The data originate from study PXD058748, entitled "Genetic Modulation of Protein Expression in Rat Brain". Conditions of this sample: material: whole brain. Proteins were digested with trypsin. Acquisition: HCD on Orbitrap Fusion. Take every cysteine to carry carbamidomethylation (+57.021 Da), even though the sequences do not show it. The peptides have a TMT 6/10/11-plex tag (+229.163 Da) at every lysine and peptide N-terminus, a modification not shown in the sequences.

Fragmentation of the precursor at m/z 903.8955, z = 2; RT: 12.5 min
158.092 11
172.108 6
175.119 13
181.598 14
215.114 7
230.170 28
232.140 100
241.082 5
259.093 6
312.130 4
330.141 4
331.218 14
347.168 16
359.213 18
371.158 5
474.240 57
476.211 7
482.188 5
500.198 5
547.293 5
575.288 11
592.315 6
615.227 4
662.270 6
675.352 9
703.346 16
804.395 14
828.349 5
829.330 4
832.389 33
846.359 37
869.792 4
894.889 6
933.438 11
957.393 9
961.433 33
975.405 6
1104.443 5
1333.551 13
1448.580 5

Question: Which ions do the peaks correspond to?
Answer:
175.119	y(1)+
232.140	y(2)+
347.168	y(3)+
476.211	y(4)+
662.270	y(6)+
846.359	y(8)+
975.405	y(9)+
1104.443	y(10)+
1333.551	y(12)+
1448.580	y(13)+
359.213	b(1)+
474.240	b(2)+
575.288	b(3)+
703.346	b(4)+
832.389	b(5)+
961.433	b(6)+
158.092	y(1)-NH3+
215.114	y(2)-NH3+
330.141	y(3)-NH3+
828.349	y(8)-H2O+
829.330	y(8)-NH3+
957.393	y(9)-H2O+
331.218	a(1)+
547.293	a(3)+
675.352	a(4)+
804.395	a(5)+
933.438	a(6)+
894.889	precursor-H2O++
241.082	internal EE-H2O
259.093	internal EE
371.158	internal EPSG
500.198	internal PSGEE
615.227	internal PSGEED
230.170	tag ion

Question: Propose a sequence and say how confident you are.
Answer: EDTQEEPSGEEDGR (prob. 99%)

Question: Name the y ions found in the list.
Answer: y1, y2, y3, y4, y6, y8, y9, y10, y12 and y13.

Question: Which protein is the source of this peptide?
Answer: Nuclear protein MDM1 (Mdm1, Q5PQN4), residues 463 to 476 (other genes whose proteins hold it: 1).